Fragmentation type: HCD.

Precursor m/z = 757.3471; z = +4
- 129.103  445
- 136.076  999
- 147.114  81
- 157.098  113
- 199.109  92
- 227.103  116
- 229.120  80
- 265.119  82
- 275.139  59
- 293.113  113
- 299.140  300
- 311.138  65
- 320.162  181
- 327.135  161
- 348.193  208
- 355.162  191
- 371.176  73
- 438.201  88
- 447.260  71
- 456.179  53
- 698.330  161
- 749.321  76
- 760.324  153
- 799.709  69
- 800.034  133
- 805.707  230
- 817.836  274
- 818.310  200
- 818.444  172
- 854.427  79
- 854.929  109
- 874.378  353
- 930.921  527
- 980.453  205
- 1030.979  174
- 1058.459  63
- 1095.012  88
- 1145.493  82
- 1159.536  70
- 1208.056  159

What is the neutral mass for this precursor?
Multiplying (m/z − 1.00728) by 4 gives a neutral mass of 3025.359 Da.

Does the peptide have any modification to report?
Yes. The peptide carries the following: carbamidomethylation on C15, carbamidomethylation on C19 and carbamidomethylation on C21.

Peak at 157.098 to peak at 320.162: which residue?
The observed gap, 163.064, agrees with the residue mass of tyrosine (Y), 163.063.

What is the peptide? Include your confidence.
  GVYYEPEQTVLIDNC(cam)RQQC(cam)TC(cam)HAGK - high, 99%

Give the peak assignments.
a2 = 129.103, immonium Y = 136.076, y1 = 147.114, b2 = 157.098, int. EP-CO = 199.109, int. EP = 227.103, int. ID = 229.120, int. YE-CO = 265.119, int. YE = 293.113, int. YY-CO = 299.140, b3 = 320.162, int. YY = 327.135, int. PEQ = 355.162, int. YYE = 456.179, y12++ = 760.324, y20+++ = 805.707, y13++ = 817.836, y14++ = 874.378, y15++ = 930.921, y16++ = 980.453, y17++ = 1030.979, y18++ = 1095.012, y19++ = 1159.536, y20++ = 1208.056